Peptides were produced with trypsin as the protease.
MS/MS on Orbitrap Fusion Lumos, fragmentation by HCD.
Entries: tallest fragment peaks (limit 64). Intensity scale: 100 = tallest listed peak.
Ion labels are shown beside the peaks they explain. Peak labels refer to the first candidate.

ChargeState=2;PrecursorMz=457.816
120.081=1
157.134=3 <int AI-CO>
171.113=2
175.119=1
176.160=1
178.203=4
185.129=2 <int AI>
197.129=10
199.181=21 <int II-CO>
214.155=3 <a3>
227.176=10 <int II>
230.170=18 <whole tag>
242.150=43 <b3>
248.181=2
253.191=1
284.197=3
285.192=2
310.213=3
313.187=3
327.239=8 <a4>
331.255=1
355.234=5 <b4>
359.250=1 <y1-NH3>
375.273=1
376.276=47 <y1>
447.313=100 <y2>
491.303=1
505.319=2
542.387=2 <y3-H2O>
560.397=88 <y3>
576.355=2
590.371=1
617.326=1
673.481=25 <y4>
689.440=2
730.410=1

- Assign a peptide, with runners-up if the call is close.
  GAIILAK(+229.16)
ID confidence: highly likely

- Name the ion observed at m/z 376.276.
  The peak at m/z 376.276 is y1: the last residue (K), charge 1+.

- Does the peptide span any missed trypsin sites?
  None were missed.

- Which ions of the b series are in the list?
  b3 and b4.

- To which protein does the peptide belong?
  Small ribosomal subunit protein uS5 (Rps2, P25444), residues 153 to 159; it is shared, with other genes numbering 1.